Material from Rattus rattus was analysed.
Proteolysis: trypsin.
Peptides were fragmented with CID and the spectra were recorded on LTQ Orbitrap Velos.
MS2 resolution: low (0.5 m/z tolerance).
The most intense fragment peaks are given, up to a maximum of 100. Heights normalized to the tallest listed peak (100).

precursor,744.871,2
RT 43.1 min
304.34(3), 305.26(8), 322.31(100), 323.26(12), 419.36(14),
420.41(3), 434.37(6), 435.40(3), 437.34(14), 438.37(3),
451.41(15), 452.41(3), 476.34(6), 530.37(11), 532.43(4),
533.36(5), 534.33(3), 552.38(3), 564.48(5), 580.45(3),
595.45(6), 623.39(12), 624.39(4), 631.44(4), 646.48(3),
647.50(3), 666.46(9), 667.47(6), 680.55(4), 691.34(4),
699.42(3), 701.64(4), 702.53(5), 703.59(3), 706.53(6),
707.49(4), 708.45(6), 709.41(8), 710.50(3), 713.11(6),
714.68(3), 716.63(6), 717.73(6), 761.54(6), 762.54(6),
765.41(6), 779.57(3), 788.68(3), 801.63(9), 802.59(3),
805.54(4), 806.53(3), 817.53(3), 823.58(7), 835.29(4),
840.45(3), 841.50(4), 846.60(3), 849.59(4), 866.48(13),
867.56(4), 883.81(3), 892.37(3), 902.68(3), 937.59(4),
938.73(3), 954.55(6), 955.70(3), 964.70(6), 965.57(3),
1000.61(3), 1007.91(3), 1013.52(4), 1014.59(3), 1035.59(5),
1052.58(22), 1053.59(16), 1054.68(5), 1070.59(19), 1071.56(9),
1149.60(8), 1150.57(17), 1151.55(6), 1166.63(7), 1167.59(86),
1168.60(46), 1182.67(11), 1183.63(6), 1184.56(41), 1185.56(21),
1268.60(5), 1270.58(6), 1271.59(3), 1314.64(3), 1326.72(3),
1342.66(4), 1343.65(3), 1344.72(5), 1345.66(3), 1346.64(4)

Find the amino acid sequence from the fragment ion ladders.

The precursor is at m/z 744.871, its charge is 2+, and its neutral mass is 1487.727 Da.

In the y series, reading runs from the C-terminus and begins at water plus a proton (19.018):
y2 322.31: +303.29 = a gap, perhaps F + R, or M(+15.99) + R
y3 437.34: +115.03 = D
y4 552.38: +115.04 = D
y5 666.46: +114.08 = N
y6 765.41: +98.95 = V
y7 866.48: +101.07 = T
y8 1013.52: +147.04 = F
y9 1070.59: +57.07 = G
Delta mass, final y ion to intact peptide (MH+): 418.14 = N with the terminal +304.21

b ladder, starting at 1.007 for a proton, read from the N-terminus:
b1 419.36: +418.35 = N with the terminal +304.21
b2 476.34: +56.98 = G
b3 623.39: +147.05 = F
b5 823.58: +200.19 = a gap, perhaps A + E, or L/I + S, or T + V
b6 937.59: +114.01 = N
b7 1052.58: +114.99 = D
b8 1167.59: +115.01 = D
b9 1314.64: +147.05 = F
Taking water and the last b ion from MH+ leaves 156.08 = R

Spectrum assigned to (+304.21)-NGFTVNDDFR (calc. 1487.731 Da).

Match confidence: 99%
Assignments: 305.26 [y2-NH3] | 322.31 [y2] | 419.36 [b1] | 420.41 [b1 iso1] | 437.34 [y3] | 438.37 [y3 iso1] | 476.34 [b2] | 552.38 [y4] | 595.45 [a3] | 623.39 [b3] | 624.39 [b3 iso1] | 666.46 [y5] | 706.53 [b4-H2O] | 765.41 [y6] | 805.54 [b5-H2O] | 823.58 [b5] | 866.48 [y7] | 867.56 [y7 iso1] | 937.59 [b6] | 938.73 [b6 iso1] | 1013.52 [y8] | 1014.59 [y8 iso1] | 1035.59 [b7-NH3] | 1052.58 [b7] | 1070.59 [y9] | 1071.56 [y9 iso1] | 1149.60 [b8-H2O] | 1150.57 [b8-NH3] | 1151.55 [b8-NH3 iso1] | 1167.59 [b8] | 1168.60 [b8 iso1] | 1314.64 [b9]